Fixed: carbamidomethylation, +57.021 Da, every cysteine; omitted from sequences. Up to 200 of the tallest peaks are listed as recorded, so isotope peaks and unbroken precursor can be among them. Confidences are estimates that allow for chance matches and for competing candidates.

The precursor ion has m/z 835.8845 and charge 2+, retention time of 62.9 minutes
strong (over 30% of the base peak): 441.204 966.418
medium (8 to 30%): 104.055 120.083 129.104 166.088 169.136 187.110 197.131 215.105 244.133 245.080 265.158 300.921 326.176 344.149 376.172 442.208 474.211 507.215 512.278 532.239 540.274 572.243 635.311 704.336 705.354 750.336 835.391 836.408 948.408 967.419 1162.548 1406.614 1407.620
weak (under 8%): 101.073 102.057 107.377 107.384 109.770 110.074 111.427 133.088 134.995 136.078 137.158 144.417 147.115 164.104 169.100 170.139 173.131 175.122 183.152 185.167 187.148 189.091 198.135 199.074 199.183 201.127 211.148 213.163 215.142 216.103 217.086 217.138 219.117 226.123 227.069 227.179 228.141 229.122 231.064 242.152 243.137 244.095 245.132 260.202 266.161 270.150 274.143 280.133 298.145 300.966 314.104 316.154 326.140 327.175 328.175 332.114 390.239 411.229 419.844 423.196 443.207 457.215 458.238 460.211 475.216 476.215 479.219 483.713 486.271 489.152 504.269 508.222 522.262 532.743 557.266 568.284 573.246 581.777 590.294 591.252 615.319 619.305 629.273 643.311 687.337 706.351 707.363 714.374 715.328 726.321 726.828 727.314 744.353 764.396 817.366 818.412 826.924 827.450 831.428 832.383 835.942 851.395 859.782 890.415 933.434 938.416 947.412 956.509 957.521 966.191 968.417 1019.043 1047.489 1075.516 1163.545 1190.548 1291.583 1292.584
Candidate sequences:
1. DTDKPFMMPVEDVF (confidence 99%)
Modifications: none; Formula: C75H111N15O24S2; Bond coverage: 11 of 13; Source protein: Elongation factor Tu (tuf, A0A1D2KGU1); Organism: Brochothrix thermosphacta
Annotation: 102.057 imm E | 104.055 imm M | 120.083 imm F | 166.088 y1 | 189.091 a2 | 199.074 b2-H2O | 217.086 b2 | 265.158 y2 | 266.161 y2 isotope | 314.104 b3-H2O | 326.140 internal VED-H2O | 326.176 internal PVE | 328.175 internal MPV | 332.114 b3 | 344.149 internal VED | 376.172 internal PFM | 441.204 internal PVED | 442.208 internal PVED isotope | 443.207 internal PVED 2nd isotope | 457.215 internal MPVE | 460.211 b4 | 483.713 b8++ | 504.269 internal KPFM | 507.215 internal PFMM | 508.222 internal PFMM isotope | 532.239 b9++ | 532.743 b9++ isotope | 540.274 internal PVEDV | 557.266 b5 | 581.777 b10++ | 590.294 y5-H2O | 704.336 b6 | 705.354 y6 | 706.351 y6 isotope | 817.366 b7-H2O | 948.408 b8-H2O | 966.418 b8 | 967.419 b8 isotope | 968.417 b8 2nd isotope | 1162.548 b10 | 1163.545 b10 isotope | 1291.583 b11 | 1292.584 b11 isotope | 1406.614 b12 | 1407.620 b12 isotope

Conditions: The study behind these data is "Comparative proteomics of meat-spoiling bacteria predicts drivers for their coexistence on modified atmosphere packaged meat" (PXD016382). Experimental condition: material: bacterial cells; medium: meat simulation medium; time: exponential growth phase. The peptides come from proteins digested with trypsin. Instrument: Q Exactive HF-X; fragmentation: HCD.